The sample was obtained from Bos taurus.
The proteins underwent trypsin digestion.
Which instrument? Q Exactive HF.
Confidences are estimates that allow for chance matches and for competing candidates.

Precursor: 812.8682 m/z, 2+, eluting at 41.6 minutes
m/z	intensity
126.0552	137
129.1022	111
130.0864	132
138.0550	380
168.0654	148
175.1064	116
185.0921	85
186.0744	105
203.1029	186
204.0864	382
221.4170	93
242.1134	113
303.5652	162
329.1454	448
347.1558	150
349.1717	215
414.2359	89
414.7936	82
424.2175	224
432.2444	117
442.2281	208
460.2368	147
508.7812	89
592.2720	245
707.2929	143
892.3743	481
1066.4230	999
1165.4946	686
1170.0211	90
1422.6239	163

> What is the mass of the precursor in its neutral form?
(m/z − 1.00728) × 2 = 1623.722 Da.

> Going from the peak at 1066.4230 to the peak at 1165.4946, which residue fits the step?
Spacing 99.0716 -> valine (V), residue mass 99.0684.

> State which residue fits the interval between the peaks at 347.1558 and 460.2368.
The interval measures 113.0810 and matches leucine or isoleucine (L/I), residue mass 113.0841.

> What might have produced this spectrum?
TTGSIVC[+71.0371]GQDGWSDK, probability 99%

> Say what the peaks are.
349.1717,y3
592.2720,y5
707.2929,y6
892.3743,y8
1066.4230,y9
1165.4946,y10
1422.6239,y13
203.1029,b2
347.1558,b4
460.2368,b5
129.1022,y1-H2O
130.0864,y1-NH3
185.0921,b2-H2O
242.1134,b3-H2O
329.1454,b4-H2O
442.2281,b5-H2O
175.1064,a2
432.2444,a5

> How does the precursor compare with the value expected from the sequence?
The expected m/z is 812.8672, making the error +1.2 ppm.

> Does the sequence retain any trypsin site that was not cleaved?
No site was missed.